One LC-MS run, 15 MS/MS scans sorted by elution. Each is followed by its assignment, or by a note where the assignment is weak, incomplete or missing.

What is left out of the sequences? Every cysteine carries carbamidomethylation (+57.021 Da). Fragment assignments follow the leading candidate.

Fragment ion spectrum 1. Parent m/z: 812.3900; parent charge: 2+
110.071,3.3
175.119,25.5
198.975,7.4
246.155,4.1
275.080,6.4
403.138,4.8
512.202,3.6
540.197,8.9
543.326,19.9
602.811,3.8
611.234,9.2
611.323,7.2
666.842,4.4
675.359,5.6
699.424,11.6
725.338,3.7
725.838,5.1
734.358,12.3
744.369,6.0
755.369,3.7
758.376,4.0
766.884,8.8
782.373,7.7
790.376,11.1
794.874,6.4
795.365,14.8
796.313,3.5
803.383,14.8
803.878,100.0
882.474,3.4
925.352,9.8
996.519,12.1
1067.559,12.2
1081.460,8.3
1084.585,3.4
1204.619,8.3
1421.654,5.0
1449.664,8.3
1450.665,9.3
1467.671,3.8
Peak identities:
175.119 → y1 +R
246.155 → y2 +A
543.326 → y5 +PTV
699.424 → y6 +R
1084.585 → y10
611.323 → y11++ +H
675.359 → y12++ +Q
755.369 → y13++ +C
275.080 → b2 +NC
403.138 → b3 +Q
540.197 → b4 +H
611.234 → b5 +A
796.313 → b7 +NA
925.352 → b8 +E
1081.460 → b9 +R
1449.664 → b13
725.338 → b13++
882.474 → y8-NH3
996.519 → y9-NH3
1067.559 → y10-NH3
1204.619 → y11-NH3
602.811 → y11-NH3++
666.842 → y12-NH3++
512.202 → a4
803.383 → precursor-H2O++
803.878 → precursor-NH3++
110.071 → imm. H
725.838 → b13++ iso1
1450.665 → b13 iso1
Ranking:
1. NCQHANAERPTVAR (99%)
Formula: C64H106N26O22S
Protein match: U3 small nucleolar RNA-associated protein 18 homolog (UTP18, Q9Y5J1)
Taxon: Homo sapiens

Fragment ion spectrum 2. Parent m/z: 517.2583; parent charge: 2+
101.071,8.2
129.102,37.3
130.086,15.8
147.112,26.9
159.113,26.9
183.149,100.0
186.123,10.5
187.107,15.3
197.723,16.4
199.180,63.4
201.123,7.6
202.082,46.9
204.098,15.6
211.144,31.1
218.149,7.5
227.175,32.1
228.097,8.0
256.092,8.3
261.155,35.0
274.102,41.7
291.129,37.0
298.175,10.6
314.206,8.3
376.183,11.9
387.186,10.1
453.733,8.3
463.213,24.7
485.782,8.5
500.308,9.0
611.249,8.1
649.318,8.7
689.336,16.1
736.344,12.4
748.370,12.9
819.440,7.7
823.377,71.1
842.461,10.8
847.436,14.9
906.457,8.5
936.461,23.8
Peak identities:
147.112 → y1 +K
261.155 → y2 +N
376.183 → y3 +N[Deamidated]
463.213 → y4 +S
649.318 → y6 +SV
736.344 → y7 +S
823.377 → y8 +S
936.461 → y9 +L
211.144 → b2 +PL
298.175 → b3 +S
129.102 → y1-H2O
130.086 → y1-NH3
183.149 → a2
159.113 → internal-SV-CO
187.107 → internal-SV
201.123 → internal-LS
Ranking:
1. PLSSSVSN[Deamidated]NK (85%)
2. other (15%)
Formula: C42H72N12O18
Protein match: YTH domain-containing protein 1 (YTHDC1, Q96MU7)
Taxon: Homo sapiens

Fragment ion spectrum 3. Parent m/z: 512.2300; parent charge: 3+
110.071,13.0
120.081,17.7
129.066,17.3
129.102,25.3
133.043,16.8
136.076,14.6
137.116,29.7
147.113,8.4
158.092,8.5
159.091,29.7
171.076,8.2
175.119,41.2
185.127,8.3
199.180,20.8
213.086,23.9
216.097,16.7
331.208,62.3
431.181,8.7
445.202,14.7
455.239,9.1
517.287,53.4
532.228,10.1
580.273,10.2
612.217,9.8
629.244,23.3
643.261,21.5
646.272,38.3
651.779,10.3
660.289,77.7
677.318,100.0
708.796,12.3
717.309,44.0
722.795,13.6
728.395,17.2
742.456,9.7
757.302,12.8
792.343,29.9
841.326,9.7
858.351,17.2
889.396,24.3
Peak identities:
175.119 → y1 +R
331.208 → y3 +GV
517.287 → y4 +W
677.318 → y5 +C
792.343 → y6 +D
889.396 → y7 +P
445.202 → y7++
580.273 → y9++ +RN
660.289 → y10++ +C
717.309 → y11++ +N
216.097 → b2 +TN
532.228 → b4 +CR
646.272 → b5 +N
858.351 → b7 +PD
158.092 → y1-NH3
651.779 → y10-NH3++
708.796 → y11-NH3++
629.244 → b5-NH3
841.326 → b7-NH3
213.086 → internal-PD
431.181 → internal-NCR
133.043 → imm. C(cam)
159.091 → imm. W
Ranking:
1. TNCRNPDCWGVR (90%)
Formula: C61H95N23O20S2
Protein match: Cell division cycle-associated protein 7 (CDCA7, Q9BWT1)
Taxon: Homo sapiens

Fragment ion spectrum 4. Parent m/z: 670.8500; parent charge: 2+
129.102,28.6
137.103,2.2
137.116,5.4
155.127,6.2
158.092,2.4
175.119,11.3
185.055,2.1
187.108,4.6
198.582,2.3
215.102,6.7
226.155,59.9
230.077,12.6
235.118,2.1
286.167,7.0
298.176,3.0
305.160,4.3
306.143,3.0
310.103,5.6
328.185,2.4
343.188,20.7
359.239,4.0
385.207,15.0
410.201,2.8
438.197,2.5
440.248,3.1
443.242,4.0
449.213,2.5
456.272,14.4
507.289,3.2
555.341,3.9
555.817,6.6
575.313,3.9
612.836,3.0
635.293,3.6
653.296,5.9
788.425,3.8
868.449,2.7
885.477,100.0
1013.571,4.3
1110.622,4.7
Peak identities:
175.119 → y1 +R
359.239 → y3 +AL
575.313 → y5 +SE
788.425 → y7 +NV
885.477 → y8 +P
443.242 → y8++
1013.571 → y9 +K
507.289 → y9++
1110.622 → y10 +P
555.817 → y10++
612.836 → y11++ +N
230.077 → b2 +DN
158.092 → y1-NH3
868.449 → y8-NH3
310.103 → b3-NH3
438.197 → b4-NH3
187.108 → internal-VS
226.155 → internal-PK
Ranking:
1. DNPKPNVSEALR picked at isotope +1 (90%)
Formula: C56H94N18O20
Protein match: Alpha-ketoglutarate dehydrogenase component 4 (KGD4, P82909)
Taxon: Homo sapiens

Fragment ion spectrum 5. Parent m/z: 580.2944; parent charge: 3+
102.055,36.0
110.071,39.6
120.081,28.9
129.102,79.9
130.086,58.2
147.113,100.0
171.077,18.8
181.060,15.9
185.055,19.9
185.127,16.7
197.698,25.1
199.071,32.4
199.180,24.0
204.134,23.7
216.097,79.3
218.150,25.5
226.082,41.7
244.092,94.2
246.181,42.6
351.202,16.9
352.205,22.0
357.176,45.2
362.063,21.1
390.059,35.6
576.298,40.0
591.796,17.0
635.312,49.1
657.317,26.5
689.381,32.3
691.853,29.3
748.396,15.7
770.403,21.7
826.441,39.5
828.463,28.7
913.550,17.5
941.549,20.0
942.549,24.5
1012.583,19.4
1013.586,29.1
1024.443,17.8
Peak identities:
147.113 → y1 +K
246.181 → y2 +V
576.298 → y5 +SNE
689.381 → y6 +L
826.441 → y7 +H
591.796 → y10++ +NNQ
635.312 → y11++ +S
691.853 → y12++ +L
748.396 → y13++ +L
244.092 → b2 +NE
357.176 → b3 +L
129.102 → y1-H2O
130.086 → y1-NH3
226.082 → b2-H2O
216.097 → a2
102.055 → imm. E
110.071 → imm. H
Ranking:
1. NELLSNNQHLSNEVK (99%)
Formula: C72H119N23O27
Protein match: Centromere-associated protein E (CENPE, Q02224)
Taxon: Homo sapiens

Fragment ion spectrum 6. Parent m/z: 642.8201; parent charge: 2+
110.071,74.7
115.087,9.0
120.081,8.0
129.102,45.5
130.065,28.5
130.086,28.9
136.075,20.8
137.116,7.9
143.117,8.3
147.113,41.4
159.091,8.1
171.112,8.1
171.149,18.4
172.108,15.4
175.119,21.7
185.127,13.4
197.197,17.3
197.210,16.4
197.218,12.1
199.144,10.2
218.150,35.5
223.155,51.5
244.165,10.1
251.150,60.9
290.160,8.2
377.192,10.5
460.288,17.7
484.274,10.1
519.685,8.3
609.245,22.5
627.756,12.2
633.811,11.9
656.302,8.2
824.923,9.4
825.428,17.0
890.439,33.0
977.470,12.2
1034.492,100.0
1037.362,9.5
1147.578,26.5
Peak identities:
175.119 → y1 +R
460.288 → y4 +VVS
890.439 → y8
977.470 → y9 +S
1034.492 → y10 +G
1147.578 → y11 +L
251.150 → b2 +HL
290.160 → b3-H2O
377.192 → b4-H2O
223.155 → a2
633.811 → precursor-H2O++
143.117 → internal-LG-CO
171.112 → internal-LG
171.149 → internal-VV-CO
199.144 → internal-VV
110.071 → imm. H
Ranking:
1. HLGSPMSDVVSR (99%)
Formula: C53H89N17O18S
Protein match: IQ calmodulin-binding motif-containing protein 1 (IQCB1, Q15051)
Taxon: Homo sapiens

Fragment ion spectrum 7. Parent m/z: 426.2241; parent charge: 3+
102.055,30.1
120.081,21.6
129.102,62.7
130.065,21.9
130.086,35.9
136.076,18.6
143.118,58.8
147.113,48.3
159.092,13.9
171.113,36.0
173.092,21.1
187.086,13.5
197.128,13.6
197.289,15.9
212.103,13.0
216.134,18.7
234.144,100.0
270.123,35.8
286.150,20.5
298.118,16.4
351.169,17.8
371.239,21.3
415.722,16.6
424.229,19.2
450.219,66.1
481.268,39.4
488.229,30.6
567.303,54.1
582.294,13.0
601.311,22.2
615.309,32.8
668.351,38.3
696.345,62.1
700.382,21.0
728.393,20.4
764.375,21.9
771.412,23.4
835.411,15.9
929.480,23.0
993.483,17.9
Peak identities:
147.113 → y1 +K
234.144 → y2 +S
450.219 → y4 +SE
481.268 → y8++
129.102 → y1-H2O
130.086 → y1-NH3
216.134 → y2-H2O
173.092 → y3-H2O++
415.722 → y7-H2O++
298.118 → b2-H2O
567.303 → b4-H2O
696.345 → b5-H2O
102.055 → a1
286.150 → internal-RE
159.092 → imm. W
Ranking:
1. EWIREISESK (90%)
Formula: C56H89N15O19

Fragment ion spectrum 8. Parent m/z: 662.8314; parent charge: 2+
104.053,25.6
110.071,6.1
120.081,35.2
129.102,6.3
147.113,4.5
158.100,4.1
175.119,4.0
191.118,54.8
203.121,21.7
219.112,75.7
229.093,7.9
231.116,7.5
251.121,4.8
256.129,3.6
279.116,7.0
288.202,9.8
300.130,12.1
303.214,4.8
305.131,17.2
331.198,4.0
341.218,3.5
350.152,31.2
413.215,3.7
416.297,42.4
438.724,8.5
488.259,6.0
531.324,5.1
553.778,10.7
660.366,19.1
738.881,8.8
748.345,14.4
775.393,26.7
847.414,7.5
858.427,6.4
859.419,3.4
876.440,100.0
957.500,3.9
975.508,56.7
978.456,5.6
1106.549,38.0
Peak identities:
147.113 → y1 +K
303.214 → y2 +R
416.297 → y3 +I
531.324 → y4 +D
660.366 → y5 +E
775.393 → y6 +D
876.440 → y7 +T
438.724 → y7++
975.508 → y8 +V
488.259 → y8++
1106.549 → y9 +M
553.778 → y9++
219.112 → b2 +AF
350.152 → b3 +M
129.102 → y1-H2O
858.427 → y7-H2O
859.419 → y7-NH3
957.500 → y8-H2O
191.118 → a2
203.121 → internal-MV-CO
231.116 → internal-MV
251.121 → internal-FM-CO
279.116 → internal-FM
104.053 → imm. M
120.081 → imm. F
Ranking:
1. AFMVTDEDIRK (99%)
Formula: C57H93N15O19S
Protein match: Methyl-CpG-binding domain protein 3 (MBD3, O95983)
Taxon: Homo sapiens

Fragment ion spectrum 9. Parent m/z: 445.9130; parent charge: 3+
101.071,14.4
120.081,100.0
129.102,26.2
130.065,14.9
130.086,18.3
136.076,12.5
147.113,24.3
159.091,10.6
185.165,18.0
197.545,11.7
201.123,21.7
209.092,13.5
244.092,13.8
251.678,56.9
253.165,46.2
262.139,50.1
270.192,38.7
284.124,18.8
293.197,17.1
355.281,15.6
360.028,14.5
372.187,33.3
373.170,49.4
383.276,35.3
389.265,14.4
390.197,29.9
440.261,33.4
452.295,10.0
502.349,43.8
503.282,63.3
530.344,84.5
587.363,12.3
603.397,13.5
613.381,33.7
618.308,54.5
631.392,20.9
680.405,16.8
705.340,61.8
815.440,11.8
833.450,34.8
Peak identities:
147.113 → y1 +K
262.139 → y2 +D
390.197 → y3 +Q
503.282 → y4 +L
618.308 → y5 +D
705.340 → y6 +S
270.192 → b2 +IR
383.276 → b3 +L
530.344 → b4 +F
631.392 → b5 +T
833.450 → b7 +SD
129.102 → y1-H2O
130.086 → y1-NH3
372.187 → y3-H2O
373.170 → y3-NH3
253.165 → b2-NH3
613.381 → b5-H2O
815.440 → b7-H2O
355.281 → a3
502.349 → a4
603.397 → a5
244.092 → internal-QD
101.071 → imm. Q
120.081 → imm. F
Ranking:
1. IRLFTSDLQDK (99%)
Formula: C59H98N16O19
Protein match: Nucleoporin Nup37 (NUP37, Q8NFH4)
Taxon: Homo sapiens

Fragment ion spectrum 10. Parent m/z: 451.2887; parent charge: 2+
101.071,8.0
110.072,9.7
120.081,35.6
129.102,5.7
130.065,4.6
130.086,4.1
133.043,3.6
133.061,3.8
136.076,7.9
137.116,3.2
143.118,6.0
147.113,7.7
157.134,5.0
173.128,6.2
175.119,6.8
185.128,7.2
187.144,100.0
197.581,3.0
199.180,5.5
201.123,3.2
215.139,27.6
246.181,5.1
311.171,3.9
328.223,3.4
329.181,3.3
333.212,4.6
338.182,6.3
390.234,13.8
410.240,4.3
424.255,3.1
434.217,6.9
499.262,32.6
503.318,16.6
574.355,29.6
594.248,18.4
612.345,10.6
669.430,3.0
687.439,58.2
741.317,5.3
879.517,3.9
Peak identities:
147.113 → y1 +K
246.181 → y2 +V
333.212 → y3 +S
390.234 → y4 +G
503.318 → y5 +L
574.355 → y6 +A
687.439 → y7 +L
215.139 → b2 +TL
328.223 → b3 +L
129.102 → y1-H2O
130.086 → y1-NH3
669.430 → y7-H2O
187.144 → a2
157.134 → internal-LA-CO
185.128 → internal-LA
329.181 → internal-ALGS
Ranking:
1. TLLALGSVK (99%)
Formula: C41H76N10O12
Protein match: Little elongation complex subunit 2 (ICE2, Q659A1)
Taxon: Homo sapiens

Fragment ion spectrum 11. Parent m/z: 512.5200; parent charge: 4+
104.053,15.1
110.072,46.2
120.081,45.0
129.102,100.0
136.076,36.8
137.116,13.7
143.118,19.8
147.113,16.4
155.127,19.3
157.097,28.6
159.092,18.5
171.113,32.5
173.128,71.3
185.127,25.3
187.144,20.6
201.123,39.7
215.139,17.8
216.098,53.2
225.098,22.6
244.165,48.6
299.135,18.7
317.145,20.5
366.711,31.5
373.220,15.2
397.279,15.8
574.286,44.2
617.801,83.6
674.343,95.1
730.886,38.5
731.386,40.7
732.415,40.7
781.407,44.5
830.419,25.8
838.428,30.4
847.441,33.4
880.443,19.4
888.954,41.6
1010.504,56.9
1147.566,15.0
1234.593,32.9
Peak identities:
147.113 → y1 +K
244.165 → y2 +P
732.415 → y6
366.711 → y6++
847.441 → y7 +D
1010.504 → y8 +Y
1147.566 → y9 +H
574.286 → y9++
1234.593 → y10 +S
617.801 → y10++
674.343 → y11++ +I
730.886 → y12++ +I
781.407 → y13++ +T
838.428 → y14++ +N
888.954 → y15++ +T
171.113 → b2 +LG
129.102 → y1-H2O
373.220 → y3-H2O
830.419 → y7-NH3
880.443 → y15-NH3++
143.118 → a2
157.097 → internal-GV
173.128 → internal-VT-CO
187.144 → internal-TI-CO
201.123 → internal-VT
215.139 → internal-TI
216.098 → internal-TN
225.098 → internal-SH
299.135 → internal-TNT-H2O
317.145 → internal-TNT
110.072 → imm. H
120.081 → imm. F
136.076 → imm. Y
731.386 → y12++ iso1
Ranking:
1. LGVTNTIISHYDGRQFPK picked at isotope +1 (45%)
2. LGVTN[Deamidated]TIISHYDGRQFPK (45%)
Protein match: 28S rRNA (cytosine(4447)-C(5))-methyltransferase (NOP2, P46087)
Taxon: Homo sapiens

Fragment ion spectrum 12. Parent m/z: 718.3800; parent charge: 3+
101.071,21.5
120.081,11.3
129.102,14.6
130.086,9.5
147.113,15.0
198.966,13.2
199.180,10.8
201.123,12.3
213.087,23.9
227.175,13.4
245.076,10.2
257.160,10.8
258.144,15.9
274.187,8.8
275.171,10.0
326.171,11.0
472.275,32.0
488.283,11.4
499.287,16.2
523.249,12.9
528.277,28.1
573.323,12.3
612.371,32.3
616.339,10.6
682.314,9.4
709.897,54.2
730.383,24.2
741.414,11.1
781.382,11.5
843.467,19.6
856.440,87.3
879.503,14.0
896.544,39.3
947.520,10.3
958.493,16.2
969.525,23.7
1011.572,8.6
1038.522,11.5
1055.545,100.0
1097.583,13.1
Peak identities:
147.113 → y1 +K
275.171 → y2 +Q
488.283 → y4 +NV
616.339 → y5 +Q
730.383 → y6 +N
843.467 → y7 +I
958.493 → y8 +D
1055.545 → y9 +P
528.277 → y9++
257.160 → b2 +KQ
499.287 → b4 +EL
612.371 → b5 +I
741.414 → b6 +E
856.440 → b7 +D
969.525 → b8 +L
1097.583 → b9 +Q
129.102 → y1-H2O
130.086 → y1-NH3
258.144 → y2-NH3
1038.522 → y9-NH3
120.081 → b2-H2O++
199.180 → internal-LI-CO
213.087 → internal-PD
227.175 → internal-LI
245.076 → internal-ED
326.171 → internal-PDI
682.314 → internal-PDINQN
101.071 → imm. Q
Ranking:
1. KQELIEDLQPDINQNVQK picked at isotope +1 (90%)
Formula: C92H154N26O33
Protein match: Protein Hook homolog 1 (HOOK1, Q9UJC3)
Taxon: Homo sapiens

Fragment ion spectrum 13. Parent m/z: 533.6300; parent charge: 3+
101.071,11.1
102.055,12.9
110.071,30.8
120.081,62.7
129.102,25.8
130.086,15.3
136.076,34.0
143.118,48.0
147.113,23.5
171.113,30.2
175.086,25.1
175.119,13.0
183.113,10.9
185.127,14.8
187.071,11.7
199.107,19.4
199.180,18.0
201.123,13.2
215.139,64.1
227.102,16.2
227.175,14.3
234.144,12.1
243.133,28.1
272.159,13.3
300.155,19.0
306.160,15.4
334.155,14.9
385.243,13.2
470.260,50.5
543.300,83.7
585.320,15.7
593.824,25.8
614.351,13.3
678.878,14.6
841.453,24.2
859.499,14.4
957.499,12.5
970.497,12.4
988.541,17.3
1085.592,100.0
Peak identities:
147.113 → y1 +K
234.144 → y2 +S
859.499 → y7
988.541 → y8 +E
1085.592 → y9 +P
543.300 → y9++
593.824 → y10++ +T
678.878 → y12++ +GL
243.133 → b2 +IE
300.155 → b3 +G
129.102 → y1-H2O
130.086 → y1-NH3
215.139 → a2
272.159 → a3
143.118 → internal-GL-CO
171.113 → internal-GL
183.113 → internal-LS-H2O
187.071 → internal-EG
199.107 → internal-TP
201.123 → internal-LS
227.102 → internal-PE
102.055 → imm. E
Ranking:
1. IEGLTPEEIRNLSK (99%)
Formula: C69H119N19O24
Protein match: Katanin p60 ATPase-containing subunit A1 (KATNA1, O75449)
Taxon: Homo sapiens

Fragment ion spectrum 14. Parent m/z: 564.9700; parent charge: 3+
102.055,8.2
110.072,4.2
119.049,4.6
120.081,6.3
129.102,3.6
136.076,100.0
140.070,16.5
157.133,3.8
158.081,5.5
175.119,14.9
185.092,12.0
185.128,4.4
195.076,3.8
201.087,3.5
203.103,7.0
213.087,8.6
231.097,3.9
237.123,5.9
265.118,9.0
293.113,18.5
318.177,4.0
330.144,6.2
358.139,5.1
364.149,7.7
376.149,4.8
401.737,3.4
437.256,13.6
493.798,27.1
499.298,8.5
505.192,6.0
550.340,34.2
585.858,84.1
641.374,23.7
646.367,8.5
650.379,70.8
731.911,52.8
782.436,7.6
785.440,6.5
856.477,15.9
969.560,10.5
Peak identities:
175.119 → y1 +R
499.298 → y4 +PNL
646.367 → y5 +F
401.737 → y6++ +R
437.256 → y7++ +A
493.798 → y8++ +L
550.340 → y9++ +L
585.858 → y10++ +A
650.379 → y11++ +E
731.911 → y12++ +Y
782.436 → y13++ +T
231.097 → b2 +ET
785.440 → y6-NH3
856.477 → y7-NH3
969.560 → y8-NH3
641.374 → y11-H2O++
213.087 → b2-H2O
376.149 → b3-H2O
505.192 → b4-H2O
102.055 → a1
203.103 → a2
157.133 → internal-AL-CO
185.128 → internal-AL
201.087 → internal-EA
237.123 → internal-TY-CO
265.118 → internal-TY
293.113 → internal-YE
364.149 → internal-YEA
120.081 → imm. F
136.076 → imm. Y
Ranking:
1. ETYEALLARFPNLR (90%)
Formula: C77H121N21O22
Protein match: Structural maintenance of chromosomes protein 2 (SMC2, O95347)
Taxon: Homo sapiens

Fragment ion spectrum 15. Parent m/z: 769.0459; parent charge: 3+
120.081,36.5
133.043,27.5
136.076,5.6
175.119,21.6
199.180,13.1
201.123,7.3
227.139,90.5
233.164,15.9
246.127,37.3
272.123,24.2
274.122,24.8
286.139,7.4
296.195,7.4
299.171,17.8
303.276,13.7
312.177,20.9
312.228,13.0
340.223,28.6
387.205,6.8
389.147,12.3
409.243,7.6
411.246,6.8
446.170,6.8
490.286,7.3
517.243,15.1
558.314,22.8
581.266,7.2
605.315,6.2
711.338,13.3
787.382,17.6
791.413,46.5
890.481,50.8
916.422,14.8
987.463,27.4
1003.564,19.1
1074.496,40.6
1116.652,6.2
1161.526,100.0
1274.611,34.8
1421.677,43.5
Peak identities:
175.119 → y1 +R
312.177 → y2 +H
411.246 → y3 +V
558.314 → y4 +F
787.382 → y6 +ND
916.422 → y7 +E
987.463 → y8 +A
1074.496 → y9 +S
1161.526 → y10 +S
581.266 → y10++
1274.611 → y11 +L
1421.677 → y12 +F
711.338 → y12++
227.139 → b2 +[Acetyl]-AL
340.223 → b3 +L
312.228 → a3
201.123 → internal-LS
246.127 → internal-LC-CO
272.123 → internal-DGV
274.122 → internal-LC
286.139 → internal-LDG
387.205 → internal-LLC
389.147 → internal-CLD
446.170 → internal-CLDG
120.081 → imm. F
133.043 → imm. C(cam)
Ranking:
1. [Acetyl]-ALLCLDGVFLSSAENDFVHR (99%)
Formula: C102H157N27O32S
Protein match: R3H and coiled-coil domain-containing protein 1 (R3HCC1, Q9Y3T6)
Taxon: Homo sapiens

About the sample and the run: Sampled organism(s): Homo sapiens. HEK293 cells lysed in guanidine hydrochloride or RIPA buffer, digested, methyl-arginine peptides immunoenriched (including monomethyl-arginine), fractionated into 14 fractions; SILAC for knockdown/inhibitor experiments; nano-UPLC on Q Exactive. The sample: strain: HEK293; material: cells; extract: total proteome; method: SILAC labelling; fraction: 02. Digested with trypsin. Method used for fragmentation: HCD.